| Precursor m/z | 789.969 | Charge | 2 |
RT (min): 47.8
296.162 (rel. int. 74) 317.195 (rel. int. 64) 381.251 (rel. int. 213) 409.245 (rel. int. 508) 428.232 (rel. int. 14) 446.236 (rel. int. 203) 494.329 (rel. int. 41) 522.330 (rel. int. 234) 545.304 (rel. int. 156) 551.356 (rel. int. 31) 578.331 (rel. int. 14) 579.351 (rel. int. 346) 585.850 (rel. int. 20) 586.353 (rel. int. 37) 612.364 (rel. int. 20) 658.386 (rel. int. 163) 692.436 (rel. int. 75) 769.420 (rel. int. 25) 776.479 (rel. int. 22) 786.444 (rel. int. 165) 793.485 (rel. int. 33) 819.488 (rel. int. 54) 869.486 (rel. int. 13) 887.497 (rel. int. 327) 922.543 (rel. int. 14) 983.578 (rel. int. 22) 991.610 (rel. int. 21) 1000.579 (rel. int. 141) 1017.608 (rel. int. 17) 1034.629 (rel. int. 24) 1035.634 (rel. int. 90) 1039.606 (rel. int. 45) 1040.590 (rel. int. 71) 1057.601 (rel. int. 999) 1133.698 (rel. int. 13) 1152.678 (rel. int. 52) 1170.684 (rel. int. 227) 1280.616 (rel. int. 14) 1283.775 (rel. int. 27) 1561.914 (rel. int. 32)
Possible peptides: {"[-17.0265]-QALLLGLTQLVEAAR": 0.99}
Chemical formula: C71H123N19O21; Monoisotopic mass: 1577.9141 Da; Share of listed intensity explained: 92%; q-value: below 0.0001; From protein: Soluble scavenger receptor cysteine-rich domain-containing protein SSC5D (SSC5D, A1L4H1); Organism: Homo sapiens; Neutral mass: 1577.923 Da; Stretches of unproven order: Q1-L3, A13-R15
Fragment ions:
m/z 317.195: y3
m/z 446.236: y4
m/z 545.304: y5
m/z 658.386: y6
m/z 786.444: y7
m/z 887.497: y8
m/z 1000.579: y9
m/z 1057.601: y10
m/z 1170.684: y11
m/z 585.850: y11^2
m/z 1283.775: y12
m/z 296.162: b3
m/z 409.245: b4
m/z 522.330: b5
m/z 579.351: b6
m/z 692.436: b7
m/z 793.485: b8
m/z 1034.629: b10
m/z 1133.698: b11
m/z 428.232: y4-H2O
m/z 769.420: y7-NH3
m/z 869.486: y8-H2O
m/z 1039.606: y10-H2O
m/z 1040.590: y10-NH3
m/z 1152.678: y11-H2O
m/z 1017.608: b10-NH3
m/z 381.251: a4
m/z 551.356: a6

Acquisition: Sample species: Homo sapiens. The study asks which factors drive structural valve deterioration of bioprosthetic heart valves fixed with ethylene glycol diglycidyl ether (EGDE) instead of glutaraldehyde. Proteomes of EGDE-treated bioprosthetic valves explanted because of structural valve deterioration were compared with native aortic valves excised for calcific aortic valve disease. Proteolytic enzyme: trypsin. Instrument = maXis.